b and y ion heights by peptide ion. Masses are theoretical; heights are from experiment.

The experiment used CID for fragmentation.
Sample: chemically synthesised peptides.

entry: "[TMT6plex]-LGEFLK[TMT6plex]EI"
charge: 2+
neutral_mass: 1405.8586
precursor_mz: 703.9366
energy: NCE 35
masses: [638.389,1064.619,573.868,676.387,529.318,343.254,878.555,618.402,789.471,731.486,400.276,532.813,1007.597]
heights: [100,38,34,34,21,17,17,12,7,6,3,2,2]
ion: ["b7^2","y7","b6^2","b4","b3","b1","y5","y3","b5","y4","b2","y7^2","y6"]

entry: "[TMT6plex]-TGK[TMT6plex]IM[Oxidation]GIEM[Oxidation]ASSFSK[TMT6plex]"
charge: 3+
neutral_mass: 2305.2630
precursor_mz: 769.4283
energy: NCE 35
masses: [463.308,652.886,697.408,784.440,588.365,610.376,805.438,855.477]
heights: [100,100,100,100,50,50,50,50]
ion: ["y2","b8^2","y4","y5","b7^2","y3","b11^2","y6"]

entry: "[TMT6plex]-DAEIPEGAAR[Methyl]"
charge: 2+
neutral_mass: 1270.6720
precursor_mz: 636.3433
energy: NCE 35
masses: [545.277,658.361,614.326,388.230,927.489,727.410,884.456,345.197,1083.552,856.452,1012.515,416.234,517.273,941.478,189.135,755.414,260.172]
heights: [100,95,67,53,41,39,39,32,22,20,19,14,12,8,6,3,1]
ion: ["b3","b4","y6","y4","y9","y7","b6","b1","b9","y8","b8","b2","y5","b7","y1","b5","y2"]

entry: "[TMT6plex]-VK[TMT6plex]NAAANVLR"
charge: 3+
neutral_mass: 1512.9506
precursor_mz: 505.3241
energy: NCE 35
masses: [564.351,613.885,593.367,670.427,436.292,471.810,643.389,175.119,400.773,572.352,329.239,343.752,387.271,714.426,828.469,507.329,414.738,288.203]
heights: [100,58,28,28,24,23,18,14,14,11,10,6,5,5,5,3,2,1]
ion: ["b7^2","b8^2","y9^2","b9^2","b4^2","b5^2","y6","y1","b3^2","y5","b1","b2^2","y3","y7","y8","b6^2","y8^2","y2"]

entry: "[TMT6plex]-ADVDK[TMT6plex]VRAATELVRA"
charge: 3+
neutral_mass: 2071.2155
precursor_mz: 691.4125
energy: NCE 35
masses: [721.954,829.002,630.330,807.964,416.234,864.506,830.473,914.041,458.309,657.401,301.207,494.297,621.882,759.436,886.515,515.303,543.832,743.443,779.467,229.658,344.703]
heights: [100,53,49,28,25,25,19,19,17,8,6,6,6,6,6,4,4,4,4,2,2]
ion: ["y11^2","y13^2","b4","b11^2","b2","b12^2","y8","b13^2","y4","b8^2","b1","b5^2","b7^2","y7","y14^2","b3","b6^2","b10^2","y12^2","y4^2","y6^2"]

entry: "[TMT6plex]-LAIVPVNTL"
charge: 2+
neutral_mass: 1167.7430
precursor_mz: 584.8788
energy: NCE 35
masses: [626.444,543.314,527.375,822.565,642.382,936.608,347.193,233.150,343.254,414.291]
heights: [100,88,11,11,9,9,4,3,2,1]
ion: ["b4","y5","b3","b6","y6","b7","y3","y2","b1","b2"]

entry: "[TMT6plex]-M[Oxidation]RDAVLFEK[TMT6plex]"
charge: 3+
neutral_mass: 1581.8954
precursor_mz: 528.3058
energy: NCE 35
masses: [652.387,376.276,466.265,505.318,324.670,604.321,765.471,935.576,409.723,539.799]
heights: [100,60,60,60,40,40,40,40,20,20]
ion: ["y3","y1","b6^2","y2","b3^2","b8^2","y4","y6","b5^2","b7^2"]

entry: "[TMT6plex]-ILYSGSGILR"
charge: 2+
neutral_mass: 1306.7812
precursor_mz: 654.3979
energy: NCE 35
masses: [965.541,852.457,1020.593,343.254,456.338,907.509,1133.677,689.394,619.402,458.309,602.362,850.487,706.434,763.455,288.203,345.201,545.341,401.287,301.685]
heights: [100,55,47,46,35,35,33,29,23,15,13,13,11,7,5,3,3,2,1]
ion: ["y9","y8","b8","b1","b2","b7","b9","y7","b3","y4","y6","b6","b4","b5","y2","y7^2","y5","y3","y6^2"]

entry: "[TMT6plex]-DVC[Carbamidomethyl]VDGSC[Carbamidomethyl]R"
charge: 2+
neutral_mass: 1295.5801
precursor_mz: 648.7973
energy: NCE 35
masses: [479.203,818.392,345.197,604.296,952.398,444.266,703.365,853.329,594.230,962.445,875.413,1122.476,693.298,335.150]
heights: [100,94,14,11,11,8,8,7,5,5,4,3,2,1]
ion: ["y4","b5","b1","b3","y8","b2","b4","y7","y5","b7","b6","b8","y6","y2"]

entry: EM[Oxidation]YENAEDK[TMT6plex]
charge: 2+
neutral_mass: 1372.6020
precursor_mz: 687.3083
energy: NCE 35
masses: [491.303,620.345,376.276,805.425,622.787,934.468,1097.531,754.271,277.085,569.191,440.149,691.382,883.314,998.341,403.216,467.738]
heights: [100,92,60,57,23,14,10,9,7,7,4,3,3,3,2,2]
ion: ["y2","y3","y1","y5","y8^2","y6","y7","b6","b2","b4","b3","y4","b7","b8","y5^2","y6^2"]

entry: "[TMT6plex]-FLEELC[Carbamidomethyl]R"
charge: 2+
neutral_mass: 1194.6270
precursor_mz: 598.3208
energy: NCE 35
masses: [748.408,448.234,861.492,619.365,577.276,819.403,377.239,490.323,1021.523,706.319,175.119,335.150]
heights: [100,57,57,53,50,47,29,29,27,23,7,3]
ion: ["b4","y3","b5","b3","y4","y6","b1","b2","b6","y5","y1","y2"]

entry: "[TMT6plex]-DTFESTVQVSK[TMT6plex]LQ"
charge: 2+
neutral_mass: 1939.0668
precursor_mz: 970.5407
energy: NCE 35
masses: [897.506,840.964,722.356,704.450,1218.725,931.577,1137.562,1236.631,1009.504,803.519,809.388,910.436,1030.646,345.197,593.313,1131.693,1347.768,1595.884,446.245,617.418,1323.663,1494.837,515.827,566.350]
heights: [100,75,33,32,31,30,27,22,18,16,16,15,12,11,11,11,10,10,8,7,7,7,2,1]
ion: ["b12^2","b11^2","b4","y4","y9","y6","b8","b9","b7","y5","b5","b6","y7","b1","b3","y8","y10","y12","b2","y3","b10","y11","y7^2","y8^2"]

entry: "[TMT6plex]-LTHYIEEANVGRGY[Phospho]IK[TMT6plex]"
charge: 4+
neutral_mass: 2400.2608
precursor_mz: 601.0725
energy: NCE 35
masses: [772.887,829.429,581.361,372.716,643.845,708.366,558.300,291.184,493.779,429.258,501.770,608.326,376.276,700.375,744.424,910.961,551.305,650.840,444.302,538.293,429.565,789.411,553.289,638.310,473.260,857.508,489.360,557.300,593.819,343.254,732.389,472.580,728.885,315.842,395.209,515.594,676.005,806.936,405.886]
heights: [100,100,90,71,53,38,36,28,28,24,23,23,19,18,17,15,14,12,11,10,9,9,8,7,6,6,5,5,5,4,4,3,3,2,2,2,2,2,1]
ion: ["y11^2","y12^2","b3","b4^2","y9^2","y10^2","b7^2","b3^2","b6^2","b5^2","y6^2","y8^2","y1","b10^2","b4","y13^2","y7^2","b9^2","b2","b12^3","y9^3","y4","y12^3","b14^3","y5^2","b5","y2","b13^3","b8^2","b1","y3","y10^3","b11^2","y5^3","y4^2","y11^3","b15^3","b12^2","y8^3"]